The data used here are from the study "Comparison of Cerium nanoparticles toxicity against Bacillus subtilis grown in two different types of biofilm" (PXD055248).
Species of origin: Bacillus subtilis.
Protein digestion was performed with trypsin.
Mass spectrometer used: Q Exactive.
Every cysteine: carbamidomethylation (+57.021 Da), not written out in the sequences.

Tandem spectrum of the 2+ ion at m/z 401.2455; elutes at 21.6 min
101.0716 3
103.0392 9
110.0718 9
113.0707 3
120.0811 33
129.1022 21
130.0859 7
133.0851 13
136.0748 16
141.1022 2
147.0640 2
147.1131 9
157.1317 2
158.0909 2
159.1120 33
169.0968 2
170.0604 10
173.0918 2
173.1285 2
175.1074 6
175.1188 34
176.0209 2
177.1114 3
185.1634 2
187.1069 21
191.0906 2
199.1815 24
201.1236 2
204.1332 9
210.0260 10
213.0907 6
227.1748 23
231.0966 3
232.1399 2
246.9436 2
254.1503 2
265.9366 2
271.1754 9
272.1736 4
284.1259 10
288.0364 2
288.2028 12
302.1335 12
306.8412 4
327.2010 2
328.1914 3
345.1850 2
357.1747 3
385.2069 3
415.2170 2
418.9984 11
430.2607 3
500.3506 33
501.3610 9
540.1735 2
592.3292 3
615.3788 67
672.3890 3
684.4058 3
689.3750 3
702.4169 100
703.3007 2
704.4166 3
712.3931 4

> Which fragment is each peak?
  175.1188 y1
  288.2028 y2
  500.3506 y4
  615.3788 y5
  702.4169 y6
  187.1069 b2
  302.1335 b3
  158.0909 y1-NH3
  271.1754 y2-NH3
  684.4058 y6-H2O
  169.0968 b2-H2O
  284.1259 b3-H2O
  159.1120 a2
  199.1815 internal-IL-CO
  227.1748 internal-IL
  415.2170 internal-SDVI

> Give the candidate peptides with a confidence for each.
VSDVILR - 0.99

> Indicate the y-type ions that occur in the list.
y1, y2, y4, y5 and y6.

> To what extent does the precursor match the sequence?
The calculated m/z equals 401.2451; accordingly, the error equals +1.1 ppm.

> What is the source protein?
Putative sporulation hydrolase CotR (cotR, O06996), residues 147 to 153.

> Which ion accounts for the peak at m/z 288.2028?
m/z 288.2028: y2, the last 2 residues (LR), charge 1+.